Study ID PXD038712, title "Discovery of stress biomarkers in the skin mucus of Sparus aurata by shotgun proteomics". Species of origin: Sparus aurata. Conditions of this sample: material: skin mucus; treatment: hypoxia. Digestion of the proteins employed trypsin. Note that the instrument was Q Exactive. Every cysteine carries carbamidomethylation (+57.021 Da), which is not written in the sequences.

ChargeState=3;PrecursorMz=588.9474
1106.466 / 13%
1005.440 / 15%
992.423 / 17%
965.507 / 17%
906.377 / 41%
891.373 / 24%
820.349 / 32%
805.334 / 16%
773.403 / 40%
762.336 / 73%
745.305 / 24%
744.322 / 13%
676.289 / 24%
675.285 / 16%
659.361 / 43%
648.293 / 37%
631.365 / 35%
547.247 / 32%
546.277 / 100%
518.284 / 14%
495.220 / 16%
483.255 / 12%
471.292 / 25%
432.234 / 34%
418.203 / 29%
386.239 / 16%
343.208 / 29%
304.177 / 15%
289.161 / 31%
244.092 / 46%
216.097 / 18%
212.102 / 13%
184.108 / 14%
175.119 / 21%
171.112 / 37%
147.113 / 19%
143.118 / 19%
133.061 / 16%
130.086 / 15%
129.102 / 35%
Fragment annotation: 546.277 is b4 | 762.336 is y6 | 244.092 is EN internal | 659.361 is b5 | 773.403 is b6 | 648.293 is y5 | 631.365 is a5 | 432.234 is b3 | 547.247 is y4 | 289.161 is y2 | 418.203 is y3 | 891.373 is y7 | 745.305 is y6-NH3 | 175.119 is y1 | 216.097 is NT internal | 992.423 is y8 | 304.177 is b2 | 518.284 is a4 | 744.322 is y6-H2O | 1106.466 is y9
Best match: RFQNINTENTEENR (prob. 0.99)
Modifications: none
Calculated monoisotopic mass: 1763.8187 Da
Share of listed intensity explained: 61%
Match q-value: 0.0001
Source protein: Fructose-bisphosphate aldolase (ALDOA, A0A671VEZ0)
Organism: Sparus aurata
Observed mass: 1763.820 Da